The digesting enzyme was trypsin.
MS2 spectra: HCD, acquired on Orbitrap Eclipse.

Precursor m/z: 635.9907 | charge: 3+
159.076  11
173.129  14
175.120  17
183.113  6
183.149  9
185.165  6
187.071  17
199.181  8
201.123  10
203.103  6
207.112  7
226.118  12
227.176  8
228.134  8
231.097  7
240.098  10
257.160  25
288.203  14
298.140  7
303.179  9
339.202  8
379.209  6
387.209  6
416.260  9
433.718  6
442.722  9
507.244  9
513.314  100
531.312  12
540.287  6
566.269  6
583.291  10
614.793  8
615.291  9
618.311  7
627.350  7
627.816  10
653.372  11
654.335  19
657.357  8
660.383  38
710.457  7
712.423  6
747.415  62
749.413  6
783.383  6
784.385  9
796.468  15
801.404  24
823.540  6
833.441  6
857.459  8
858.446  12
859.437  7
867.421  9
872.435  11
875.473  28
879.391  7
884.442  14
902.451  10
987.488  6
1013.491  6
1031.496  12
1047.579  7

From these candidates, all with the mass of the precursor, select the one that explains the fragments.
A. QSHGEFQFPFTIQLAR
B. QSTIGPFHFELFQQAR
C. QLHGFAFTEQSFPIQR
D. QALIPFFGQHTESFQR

C, peptide QLHGFAFTEQSFPIQR. b and y ions matched: 1 for A, 1 for B, 13 for C and 2 for D.

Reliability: 0.99
Peaks accounted for: y1 175.120, internal TE-CO 203.103, internal TE 231.097, y4++ 257.160, y2 303.179, internal PIQ 339.202, b3 379.209, y3 416.260, b8-H2O++ 442.722, b9-H2O++ 507.244, y4 513.314, b5-NH3 566.269, b11-H2O++ 614.793, b11-H2O++ isotope 615.291, y10-NH3++ 618.311, b6 654.335, y5 660.383, y6 747.415, b7 801.404, y7-H2O 857.459, y7-NH3 858.446, y7 875.473, b8-H2O 884.442, b8 902.451, y8-NH3 987.488, b9-H2O 1013.491, b9 1031.496